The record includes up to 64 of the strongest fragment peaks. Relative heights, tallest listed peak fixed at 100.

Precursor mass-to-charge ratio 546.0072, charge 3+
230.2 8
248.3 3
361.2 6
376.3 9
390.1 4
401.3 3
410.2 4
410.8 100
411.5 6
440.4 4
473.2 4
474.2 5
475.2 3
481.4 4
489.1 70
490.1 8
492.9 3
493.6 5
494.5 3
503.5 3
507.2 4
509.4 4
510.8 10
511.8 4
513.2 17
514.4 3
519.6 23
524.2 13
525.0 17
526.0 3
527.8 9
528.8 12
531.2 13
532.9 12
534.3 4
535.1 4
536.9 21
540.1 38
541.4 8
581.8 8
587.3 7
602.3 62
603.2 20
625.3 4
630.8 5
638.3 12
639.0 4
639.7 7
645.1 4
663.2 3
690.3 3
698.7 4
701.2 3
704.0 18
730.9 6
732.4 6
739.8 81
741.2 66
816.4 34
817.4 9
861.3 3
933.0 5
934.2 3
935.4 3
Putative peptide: (+229.16)-MLLNDSK(+229.16)K(+229.16), 99%
Formula: C64[13C]12H133N14[15N]3O19S
Calculated mass: 1634.9998 Da
Backbone bonds with an ion: 5 of 7
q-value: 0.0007
Species: Mus musculus
Order not shown by the fragments: N4-D5, S6-K7
Identified fragments:
230.2 8 unknown
248.3 3 unknown
361.2 6 b1
376.3 9 y1
390.1 4 unknown
401.3 3 unknown
410.2 4 unknown
410.8 100 y3^2+
411.5 6 unknown
440.4 4 unknown
473.2 4 unknown
474.2 5 b2
475.2 3 unknown
481.4 4 unknown
489.1 70 unknown
490.1 8 unknown
492.9 3 unknown
493.6 5 unknown
494.5 3 unknown
503.5 3 unknown
507.2 4 unknown
509.4 4 unknown
510.8 10 unknown
511.8 4 unknown
513.2 17 unknown
514.4 3 unknown
519.6 23 unknown
524.2 13 unknown
525.0 17 unknown
526.0 3 unknown
527.8 9 unknown
528.8 12 unknown
531.2 13 unknown
532.9 12 unknown
534.3 4 unknown
535.1 4 unknown
536.9 21 unknown
540.1 38 prec-18^3+
541.4 8 unknown
581.8 8 unknown
587.3 7 b3
602.3 62 unknown
603.2 20 unknown
625.3 4 unknown
630.8 5 unknown
638.3 12 y7^2+
639.0 4 unknown
639.7 7 unknown
645.1 4 unknown
663.2 3 unknown
690.3 3 unknown
698.7 4 unknown
701.2 3 unknown
704.0 18 unknown
730.9 6 unknown
732.4 6 unknown
739.8 81 unknown
741.2 66 unknown
816.4 34 b5
817.4 9 b5 isotope
861.3 3 unknown
933.0 5 unknown
934.2 3 unknown
935.4 3 unknown

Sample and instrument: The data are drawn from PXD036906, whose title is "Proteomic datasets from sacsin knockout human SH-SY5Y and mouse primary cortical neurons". Sample: Mus musculus. Proteins were subjected to digestion with trypsin. Dissociation method: CID. Low-resolution MS/MS; allow 0.5 m/z on fragment masses.